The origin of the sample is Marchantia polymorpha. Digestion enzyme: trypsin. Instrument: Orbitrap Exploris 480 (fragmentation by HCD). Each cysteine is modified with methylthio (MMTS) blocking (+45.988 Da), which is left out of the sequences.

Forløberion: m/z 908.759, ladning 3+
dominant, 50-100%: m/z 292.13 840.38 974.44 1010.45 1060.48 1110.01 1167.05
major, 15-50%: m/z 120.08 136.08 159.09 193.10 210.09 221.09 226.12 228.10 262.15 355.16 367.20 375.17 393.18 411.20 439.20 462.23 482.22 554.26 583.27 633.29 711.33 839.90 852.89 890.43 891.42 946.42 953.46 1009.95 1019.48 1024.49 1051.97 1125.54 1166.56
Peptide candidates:
#1 GYAFIEYTTPQEAQTAIEQTN(+0.98)GYK [99%]
Modifications: deamidation on N21; Calculated mass: 2723.2603 Da; Explained intensity: 48%; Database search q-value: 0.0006; Organism: Marchantia polymorpha; Observed mass: 2723.255 Da
Identified fragments: 120.08: immonium F, 136.08: immonium Y, 193.10: a2, 221.09: b2, 226.12: internal PQ, 292.13: b3, 355.16: internal PQE, 367.20: y3, 411.20: a4, 439.20: b4, 482.22: y4, 554.26: internal PQEAQ, 583.27: y5, 711.33: y6, 839.90: y15^2, 840.38: y7, 890.43: y16^2, 953.46: y8, 1024.49: y9, 1125.54: y10